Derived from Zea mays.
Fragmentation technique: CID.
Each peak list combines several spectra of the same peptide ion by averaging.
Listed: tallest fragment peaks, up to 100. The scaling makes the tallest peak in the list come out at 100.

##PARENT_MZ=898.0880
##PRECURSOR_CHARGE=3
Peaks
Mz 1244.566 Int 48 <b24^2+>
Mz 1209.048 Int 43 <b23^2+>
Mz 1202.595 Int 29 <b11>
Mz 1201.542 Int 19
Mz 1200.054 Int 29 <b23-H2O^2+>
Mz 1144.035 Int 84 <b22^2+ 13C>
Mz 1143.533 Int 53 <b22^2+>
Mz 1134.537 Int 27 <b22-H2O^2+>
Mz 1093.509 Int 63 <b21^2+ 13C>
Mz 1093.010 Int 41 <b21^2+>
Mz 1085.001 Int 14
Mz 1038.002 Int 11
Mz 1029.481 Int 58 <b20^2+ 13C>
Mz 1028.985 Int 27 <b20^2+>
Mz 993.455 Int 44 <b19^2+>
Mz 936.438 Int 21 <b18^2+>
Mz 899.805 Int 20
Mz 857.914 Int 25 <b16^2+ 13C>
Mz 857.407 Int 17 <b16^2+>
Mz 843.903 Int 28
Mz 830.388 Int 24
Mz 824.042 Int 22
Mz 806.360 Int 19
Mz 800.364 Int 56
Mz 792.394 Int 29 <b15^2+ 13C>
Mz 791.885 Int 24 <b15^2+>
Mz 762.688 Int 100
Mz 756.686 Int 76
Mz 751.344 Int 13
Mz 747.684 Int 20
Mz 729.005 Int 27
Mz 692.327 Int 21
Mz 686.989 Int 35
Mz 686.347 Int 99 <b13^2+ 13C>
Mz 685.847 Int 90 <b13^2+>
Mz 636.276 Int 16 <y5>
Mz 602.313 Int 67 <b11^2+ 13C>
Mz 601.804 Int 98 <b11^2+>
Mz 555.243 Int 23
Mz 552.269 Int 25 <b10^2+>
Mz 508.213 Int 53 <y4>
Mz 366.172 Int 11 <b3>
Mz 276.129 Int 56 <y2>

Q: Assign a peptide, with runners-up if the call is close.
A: IHDLIGTHTDVPAPDMGTNAQTMAW
Certainty: 0.99

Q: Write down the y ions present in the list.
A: y2, y4 and y5.

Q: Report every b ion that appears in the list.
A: b3, b10, b11, b13, b15, b16, b18, b19, b20, b21, b22, b23 and b24.

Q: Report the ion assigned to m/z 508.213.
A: m/z 508.213, ion y4, the last 4 residues (TMAW), charge 1+.